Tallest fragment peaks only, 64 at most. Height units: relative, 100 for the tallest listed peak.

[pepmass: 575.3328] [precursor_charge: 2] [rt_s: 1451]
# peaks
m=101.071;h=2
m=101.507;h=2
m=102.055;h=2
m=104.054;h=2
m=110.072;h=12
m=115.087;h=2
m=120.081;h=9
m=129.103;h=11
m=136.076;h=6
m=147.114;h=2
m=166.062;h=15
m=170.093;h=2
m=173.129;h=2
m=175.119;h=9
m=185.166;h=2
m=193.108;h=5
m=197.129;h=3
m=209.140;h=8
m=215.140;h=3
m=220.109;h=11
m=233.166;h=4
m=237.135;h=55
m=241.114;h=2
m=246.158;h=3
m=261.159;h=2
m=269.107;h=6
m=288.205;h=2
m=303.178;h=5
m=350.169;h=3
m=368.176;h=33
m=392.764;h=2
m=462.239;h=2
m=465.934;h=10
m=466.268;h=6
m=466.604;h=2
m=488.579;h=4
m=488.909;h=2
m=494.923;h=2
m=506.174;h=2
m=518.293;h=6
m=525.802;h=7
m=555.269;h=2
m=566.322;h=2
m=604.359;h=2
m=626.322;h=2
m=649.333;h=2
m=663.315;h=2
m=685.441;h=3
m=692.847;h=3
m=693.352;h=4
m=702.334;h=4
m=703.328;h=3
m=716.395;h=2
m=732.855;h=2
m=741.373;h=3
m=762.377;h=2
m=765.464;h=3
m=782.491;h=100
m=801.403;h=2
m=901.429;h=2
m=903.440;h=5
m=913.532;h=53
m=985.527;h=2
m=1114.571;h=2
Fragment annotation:
104.054,imm M
110.072,imm H
175.119,y(1)
197.129,int(PV)
209.140,a(2)
237.135,b(2)
241.114,int(HM-CO)
269.107,int(HM)
288.205,y(2)
350.169,b(3)-H2O
368.176,b(3)
525.802,y(9) 2+
685.441,y(6)
765.464,y(7)-NH3
782.491,y(7)
913.532,y(8)
Proposed peptide: VHMPVLNAIR
Conf.: almost certain
Modified residues: none | Molecular formula: C51H88N16O12S | Monoisotopic mass: 1148.6488 Da | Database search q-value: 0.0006 | Observed mass: 1148.651 Da

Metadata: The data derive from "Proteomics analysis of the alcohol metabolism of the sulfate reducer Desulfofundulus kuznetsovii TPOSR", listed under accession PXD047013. This one is from Desulfofundulus sp. TPOSR. Sample details: strain: TPOSR (DSM 110707); genome: GCF_011393055.1; material: cells; treatment: lactate (20 mM) as electron donor; time: mid-exponential phase. The proteins underwent trypsin digestion. Which instrument and fragmentation? Orbitrap Exploris 480 and HCD.